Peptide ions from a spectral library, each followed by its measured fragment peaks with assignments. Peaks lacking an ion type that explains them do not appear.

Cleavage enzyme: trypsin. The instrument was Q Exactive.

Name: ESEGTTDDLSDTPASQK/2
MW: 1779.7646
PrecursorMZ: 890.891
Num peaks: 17
129.102 12 y1-H2O
130.086 13 y1-NH3
147.113 15 y1
199.072 51 b2-H2O
217.082 14 b2
328.114 15 b3-H2O
362.204 21 y3
486.183 21 b5-H2O
530.294 100 y5
631.341 40 y6
746.370 12 y7
833.400 59 y8
946.485 13 y9
1061.514 16 y10
1176.541 31 y11
1277.582 52 y12
1435.656 11 y14
Confidence: 0.99

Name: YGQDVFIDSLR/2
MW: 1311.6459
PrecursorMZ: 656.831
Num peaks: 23
101.071 32 imm Q
120.081 35 imm F
136.076 100 imm Y
158.092 4 y1-NH3
173.128 8 internal SL-CO
175.119 15 y1
186.088 5 internal GQ
193.097 4 a2
201.123 3 internal SL
221.092 8 b2
244.093 8 internal QD
301.114 10 internal GQD
343.160 4 internal QDV
349.150 14 b3
375.235 20 y3
447.151 3 b4-NH3
464.177 4 b4
490.263 15 y4
603.347 23 y5
750.415 53 y6
849.484 18 y7
964.511 32 y8
1149.586 10 y10
Confidence: 0.99

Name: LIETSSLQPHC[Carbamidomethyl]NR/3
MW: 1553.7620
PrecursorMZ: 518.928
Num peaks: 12
110.072 15 imm H
175.119 23 y1
199.181 100 a2
227.176 19 b2
449.193 9 y3
666.278 4 y5-NH3
683.305 86 y5
794.335 6 y6-NH3
811.364 12 y6
924.448 6 y7
1011.478 6 y8
1098.512 6 y9
Confidence: 0.99

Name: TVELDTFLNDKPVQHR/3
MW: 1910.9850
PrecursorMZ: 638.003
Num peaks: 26
173.129 100 a2
175.119 9 y1
183.113 4 b2-H2O
197.129 3 internal PV
200.140 7 internal LN-CO
201.124 25 b2
217.082 2 internal DT
221.129 2 internal TF-CO
228.134 2 internal LN
229.119 4 internal VE
249.124 2 internal TF
312.155 2 b3-H2O
312.178 5 y2
330.166 7 b3
346.140 3 internal DTF-H2O
364.150 2 internal DTF
440.236 3 y3
636.358 20 y5
764.453 12 y6
856.442 2 y14++
879.481 5 y7
976.497 2 y8-NH3
993.523 9 y8
1089.582 2 y9-NH3
1106.607 6 y9
1253.677 1 y10
Confidence: 0.99

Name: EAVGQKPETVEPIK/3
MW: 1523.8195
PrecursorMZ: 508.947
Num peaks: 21
129.102 100 y1-H2O
130.087 10 y1-NH3
147.113 23 y1
173.092 23 a2
183.077 14 b2-H2O
201.087 15 b2
260.196 3 y2
282.145 11 b3-H2O
285.156 7 internal VGQ
339.165 3 b4-H2O
357.250 32 y3
427.220 2 internal PETV
468.282 10 y4-H2O
486.293 6 y4
556.262 5 internal PETVE
585.361 2 y5
686.409 9 y6
815.451 3 y7
894.493 3 y8-H2O
912.504 57 y8
1040.598 3 y9
Confidence: 0.99